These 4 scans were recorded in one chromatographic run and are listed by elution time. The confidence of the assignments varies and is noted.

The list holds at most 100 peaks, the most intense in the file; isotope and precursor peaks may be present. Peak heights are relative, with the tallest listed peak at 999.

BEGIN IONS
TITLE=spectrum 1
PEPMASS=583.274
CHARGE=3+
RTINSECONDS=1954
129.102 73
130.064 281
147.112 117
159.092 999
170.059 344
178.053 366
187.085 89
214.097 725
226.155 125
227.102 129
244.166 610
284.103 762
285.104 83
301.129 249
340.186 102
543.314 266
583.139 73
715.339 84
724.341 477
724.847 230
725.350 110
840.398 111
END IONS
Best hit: WNPEIMHHC(+57.02)PTTPK
Certainty: fairly high
Other possibilities: none
PTMs: carbamidomethylation on C9
Cleavages seen: 5 of 13
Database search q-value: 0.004
Peak assignments:
ion	m/z
y1-H2O	129.10
y1	147.11
Imm-W	159.09
y2-H2O	226.16
internal PE	227.10
y2	244.17
b2-NH3	284.10
b2-NH3 isotope	285.10
b2	301.13
internal PEI	340.19
y5	543.31
y12-H2O^2	715.34
y12^2	724.34
y12^2 isotope	724.85
y12^2 2nd isotope	725.35
y7	840.40

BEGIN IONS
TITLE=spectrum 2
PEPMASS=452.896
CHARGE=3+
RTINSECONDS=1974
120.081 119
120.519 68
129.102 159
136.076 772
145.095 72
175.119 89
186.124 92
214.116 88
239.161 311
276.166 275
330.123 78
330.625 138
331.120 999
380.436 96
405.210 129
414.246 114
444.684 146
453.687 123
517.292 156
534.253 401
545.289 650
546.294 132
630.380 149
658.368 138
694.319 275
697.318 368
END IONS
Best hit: RISGMIYEETR isolated at M+2
Certainty: fairly high
Other possibilities: none
PTMs: none
Cleavages seen: 7 of 10
Peak assignments:
ion	m/z
Imm-Y	136.08
y1	175.12
y2	276.17
y3	405.21
b4	414.25
a5	517.29
y4	534.25
b5	545.29
b5 isotope	546.29
a6	630.38
b6	658.37
y5	697.32

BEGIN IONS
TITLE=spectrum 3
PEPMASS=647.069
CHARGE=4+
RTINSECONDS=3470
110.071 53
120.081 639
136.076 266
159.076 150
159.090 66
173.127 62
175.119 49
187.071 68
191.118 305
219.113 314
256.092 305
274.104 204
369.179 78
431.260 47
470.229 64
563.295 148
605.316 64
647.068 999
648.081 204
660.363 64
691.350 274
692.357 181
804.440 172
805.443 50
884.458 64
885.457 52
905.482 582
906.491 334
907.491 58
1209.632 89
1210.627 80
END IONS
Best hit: FAIWGNHSATQYPDISHTQINGK
Certainty: low
Other possibilities: none
Peak assignments:
ion	m/z
Imm-H	110.07
Imm-F	120.08
Imm-Y	136.08
internal SA	159.08
Imm-W	159.09
a2	191.12
b2	219.11
y4	431.26
y11^2	605.32
prec^4	647.07
y6	660.36
y8	884.46
y8 isotope	885.46
y11	1209.63
y11 isotope	1210.63

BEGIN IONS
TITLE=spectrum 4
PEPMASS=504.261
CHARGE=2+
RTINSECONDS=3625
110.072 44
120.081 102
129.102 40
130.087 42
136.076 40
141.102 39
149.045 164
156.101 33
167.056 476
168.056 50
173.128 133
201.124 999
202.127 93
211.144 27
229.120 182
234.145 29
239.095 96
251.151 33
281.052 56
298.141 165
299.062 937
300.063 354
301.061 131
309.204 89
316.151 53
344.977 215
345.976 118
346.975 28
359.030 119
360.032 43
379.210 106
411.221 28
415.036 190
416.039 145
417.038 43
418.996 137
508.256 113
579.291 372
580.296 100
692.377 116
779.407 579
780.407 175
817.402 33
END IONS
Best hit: DISLAEFGR
Certainty: high
Other possibilities: none
PTMs: none
Cleavages seen: 5 of 8
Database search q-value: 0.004
Peak assignments:
ion	m/z
Imm-F	120.08
a2	201.12
a2 isotope	202.13
b2	229.12
b3-H2O	298.14
b3	316.15
y3	379.21
b4-H2O	411.22
y4	508.26
y5	579.29
y5 isotope	580.30
y6	692.38
y7	779.41
y7 isotope	780.41

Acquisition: Sample details: organism: Medusavirus; material: purified virus particles; extract: whole virion proteins, tryptic digest; genome: AP018495. Protease used: trypsin. Instrument = Q Exactive Plus.